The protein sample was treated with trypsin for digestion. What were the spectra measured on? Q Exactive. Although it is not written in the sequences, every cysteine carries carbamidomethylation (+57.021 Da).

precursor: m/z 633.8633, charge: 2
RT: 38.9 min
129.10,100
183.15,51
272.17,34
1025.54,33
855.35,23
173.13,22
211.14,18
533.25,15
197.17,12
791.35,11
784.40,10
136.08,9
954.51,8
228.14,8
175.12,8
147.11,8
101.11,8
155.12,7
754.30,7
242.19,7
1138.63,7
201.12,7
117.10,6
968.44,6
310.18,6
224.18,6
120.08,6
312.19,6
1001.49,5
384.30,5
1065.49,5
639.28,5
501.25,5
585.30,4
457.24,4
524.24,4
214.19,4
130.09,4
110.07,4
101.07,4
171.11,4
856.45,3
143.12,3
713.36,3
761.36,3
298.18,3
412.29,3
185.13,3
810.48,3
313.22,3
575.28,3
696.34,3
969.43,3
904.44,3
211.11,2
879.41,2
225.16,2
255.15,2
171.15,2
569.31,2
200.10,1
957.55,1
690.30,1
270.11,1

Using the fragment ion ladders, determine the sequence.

At charge 2+, a precursor m/z of 633.8633 gives a neutral mass of 1265.712 Da.

y series, read from the C-terminus, starting from water plus a proton (19.018):
y1 147.11: +128.09 = K
y2 310.18: +163.07 = Y
y3 457.24: +147.06 = F
y4 585.30: +128.06 = Q
y5 713.36: +128.06 = Q
y6 784.40: +71.04 = A
y8 954.51: +170.11 = a mass that would fit A + V, or G + L/I
y9 1025.54: +71.03 = A
y10 1138.63: +113.09 = L/I
MH+ exceeds the last y ion by 128.09, corresponding to K

The b ladder begins at 1.007 (a proton) and is read from the N-terminus:
b2 242.19: +241.18 = a mass that would fit K + L/I
b3 313.22: +71.03 = A
b4 412.29: +99.07 = V
b 810.48: +398.19 = an open gap
b 957.55: +147.07 = F
Difference between MH+ less water and the last b ion: 291.16 = a mass that would fit K + Y

b 412.29 plus y 784.40 differs from the neutral mass plus two protons by 71.04 = A

Sequence matched: KIAVAAQQFYK (theoretical mass 1265.713 Da). Caveat: nothing in these steps tells L from I.

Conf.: confident
Fragment assignments: 147.11 [y1] | 310.18 [y2] | 457.24 [y3] | 585.30 [y4] | 713.36 [y5] | 784.40 [y6] | 954.51 [y8] | 1025.54 [y9] | 1138.63 [y10] | 242.19 [b2] | 313.22 [b3] | 412.29 [b4] | 810.48 [b8] | 957.55 [b9] | 129.10 [y1-H2O] | 130.09 [y1-NH3] | 696.34 [y5-NH3] | 224.18 [b2-H2O] | 225.16 [b2-NH3] | 101.11 [a1] | 214.19 [a2] | 384.30 [a4] | 101.07 [imm Q] | 120.08 [imm F] | 136.08 [imm Y]
Likely co-fragmented peptide: SLPITDTDM[Oxidation]TR/2 at m/z 633.31, with 175.12 [y1] | 201.12 [b2] | 298.18 [b3] | 639.28 [y5] | 754.30 [y6] | 855.35 [y7] | 968.44 [y8] | 1065.49 [y9]